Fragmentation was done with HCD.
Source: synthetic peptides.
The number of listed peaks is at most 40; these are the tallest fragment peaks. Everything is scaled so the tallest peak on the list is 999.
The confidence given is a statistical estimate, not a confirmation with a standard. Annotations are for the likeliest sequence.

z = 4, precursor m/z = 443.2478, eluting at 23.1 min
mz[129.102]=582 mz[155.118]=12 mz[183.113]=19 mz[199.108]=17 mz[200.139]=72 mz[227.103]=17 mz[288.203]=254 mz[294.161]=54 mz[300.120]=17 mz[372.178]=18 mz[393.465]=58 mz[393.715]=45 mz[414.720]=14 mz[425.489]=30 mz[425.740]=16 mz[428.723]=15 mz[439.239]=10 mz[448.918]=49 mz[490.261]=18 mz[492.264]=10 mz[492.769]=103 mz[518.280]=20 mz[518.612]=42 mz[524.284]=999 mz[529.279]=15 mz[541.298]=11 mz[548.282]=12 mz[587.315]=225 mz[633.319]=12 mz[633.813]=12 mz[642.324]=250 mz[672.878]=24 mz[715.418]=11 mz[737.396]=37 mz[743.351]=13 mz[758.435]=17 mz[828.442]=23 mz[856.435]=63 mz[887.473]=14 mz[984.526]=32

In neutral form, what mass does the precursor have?
1768.962 Da, found by subtracting 1.00728 from the m/z and multiplying the difference by 4.

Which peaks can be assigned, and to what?
| m/z | ion |
|---|---|
| 288.203 | y2 |
| 490.261 | y4 |
| 587.315 | y5 |
| 294.161 | y5 2+ |
| 672.878 | y11 2+ |
| 448.918 | y11 3+ |
| 737.396 | y12 2+ |
| 524.284 | y13 3+ |
| 393.465 | y13 4+ |
| 425.489 | y14 4+ |
| 200.139 | b2 |
| 183.113 | b2-NH3 |
| 199.108 | internal PE-CO |
| 227.103 | internal PE |
| 300.120 | internal PSD |
| 743.351 | internal PESRLC(+57.02) |
| 393.715 | y13 4+ M+1 |
| 425.740 | y14 4+ M+1 |

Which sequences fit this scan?
  AKPESRLC(+57.02)LKPSDLR [0.99]